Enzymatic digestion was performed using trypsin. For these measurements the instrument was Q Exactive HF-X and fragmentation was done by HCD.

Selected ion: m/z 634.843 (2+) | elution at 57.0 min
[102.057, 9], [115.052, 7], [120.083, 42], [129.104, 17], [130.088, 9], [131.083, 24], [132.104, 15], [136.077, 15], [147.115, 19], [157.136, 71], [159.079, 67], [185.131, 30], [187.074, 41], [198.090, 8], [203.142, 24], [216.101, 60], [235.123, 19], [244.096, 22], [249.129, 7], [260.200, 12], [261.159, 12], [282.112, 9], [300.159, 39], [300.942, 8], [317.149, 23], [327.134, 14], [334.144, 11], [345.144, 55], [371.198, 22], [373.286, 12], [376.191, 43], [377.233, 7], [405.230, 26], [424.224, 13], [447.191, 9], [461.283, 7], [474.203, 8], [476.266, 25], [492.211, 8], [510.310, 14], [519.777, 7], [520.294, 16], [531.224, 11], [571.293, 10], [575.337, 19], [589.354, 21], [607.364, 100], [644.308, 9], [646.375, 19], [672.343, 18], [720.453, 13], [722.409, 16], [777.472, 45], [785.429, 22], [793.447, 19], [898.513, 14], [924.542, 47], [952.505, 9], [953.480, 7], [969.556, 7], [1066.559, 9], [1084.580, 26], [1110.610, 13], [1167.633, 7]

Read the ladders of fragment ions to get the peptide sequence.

The 2+ precursor at m/z 634.843 corresponds to a neutral mass of 1267.671 Da.

y series, read from the C-terminus, starting from water plus a proton (19.018):
y1 132.104: +113.086 = L/I
y2 203.142: +71.038 = A
y ion 510.310: +307.168 = unidentified residues
y ion 607.364: +97.054 = P
y ion 720.453: +113.089 = L/I
y ion 777.472: +57.019 = G
y ion 924.542: +147.070 = F
y ion 1110.610: +186.068 = possibly W, or A + D, or E + G
y ion 1167.633: +57.023 = G
Step from the final y ion to the whole peptide (MH+): 101.05 = T

The b-ion series, read from the N-terminus, with a start of 1.007 (one proton):
b2 159.079: +158.072 = possibly A + S, or G + T
b3 216.101: +57.022 = G
b4 345.144: +129.043 = E
b5 492.211: +147.067 = F

Together the steps give TGGEFGLP(307.168 Da)AL, with each open stretch written as its mass. Any L could be I.

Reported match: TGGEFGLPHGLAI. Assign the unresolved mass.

HGL accounts for the 307.168 gap (calc. 307.164).
Total: 1267.656 Da calculated, 1267.671 Da from the precursor.

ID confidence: 99%
Annotated peaks:
- 102.057: imm(E)
- 115.052: internal GG
- 120.083: imm(F)
- 131.083: a2
- 132.104: y1
- 159.079: b2
- 185.131: y2-18
- 187.074: internal GE
- 198.090: b3-18
- 203.142: y2
- 216.101: b3
- 235.123: internal PH
- 244.096: internal GGE
- 317.149: a4
- 327.134: b4-18
- 334.144: internal GEF
- 345.144: b4
- 405.230: internal GLPH
- 474.203: b5-18
- 476.266: internal PHGLA
- 492.211: b5
- 510.310: y5
- 531.224: b6-18
- 607.364: y6
- 644.308: b7-18
- 720.453: y7
- 777.472: y8
- 924.542: y9
- 1110.610: y11
- 1167.633: y12